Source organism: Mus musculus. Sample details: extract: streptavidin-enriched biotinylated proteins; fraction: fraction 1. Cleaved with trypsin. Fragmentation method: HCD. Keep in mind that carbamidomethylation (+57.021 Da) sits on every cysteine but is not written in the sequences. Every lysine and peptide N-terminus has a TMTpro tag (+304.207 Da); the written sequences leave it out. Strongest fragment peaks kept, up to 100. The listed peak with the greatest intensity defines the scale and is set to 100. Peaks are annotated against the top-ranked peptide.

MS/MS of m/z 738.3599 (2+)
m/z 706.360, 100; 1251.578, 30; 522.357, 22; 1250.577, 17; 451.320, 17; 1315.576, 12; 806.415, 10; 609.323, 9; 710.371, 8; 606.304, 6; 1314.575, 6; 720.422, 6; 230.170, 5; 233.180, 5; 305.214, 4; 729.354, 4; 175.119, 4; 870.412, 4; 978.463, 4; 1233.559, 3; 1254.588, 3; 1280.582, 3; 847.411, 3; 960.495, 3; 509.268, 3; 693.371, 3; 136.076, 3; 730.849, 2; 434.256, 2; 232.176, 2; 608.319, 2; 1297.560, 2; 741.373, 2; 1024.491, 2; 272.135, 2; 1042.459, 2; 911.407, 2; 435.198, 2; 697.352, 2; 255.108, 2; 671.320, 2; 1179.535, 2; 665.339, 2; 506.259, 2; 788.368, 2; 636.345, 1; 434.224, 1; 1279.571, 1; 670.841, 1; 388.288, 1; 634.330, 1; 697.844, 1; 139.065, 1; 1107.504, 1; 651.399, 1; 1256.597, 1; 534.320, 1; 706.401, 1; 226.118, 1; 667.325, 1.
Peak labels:
136.076 → Y immonium
175.119 → y(1)
272.135 → y(2)-NH3
305.214 → tag ion
434.256 → b(1)
435.198 → y(3)-NH3
606.304 → b(3)
636.345 → y(5)
706.360 → precursor-CH4SO 2+
729.354 → precursor-H2O 2+
806.415 → y(7)-CH4SO
847.411 → b(6)-CH4SO
870.412 → y(7)
911.407 → b(6)
960.495 → b(7)-CH4SO
978.463 → y(9)-CH4SO
1024.491 → b(7)
1042.459 → y(9)
Potential peptides:
1) EGDSM(ox)ALYNR [90%]
PTMs: oxidation on M5
Monoisotopic mass: 1474.7047 Da
Precursor error: +0.4 ppm
From protein: Ryanodine receptor 2 (Ryr2, E9Q401)
Organism: Mus musculus
Observed mass: 1474.705 Da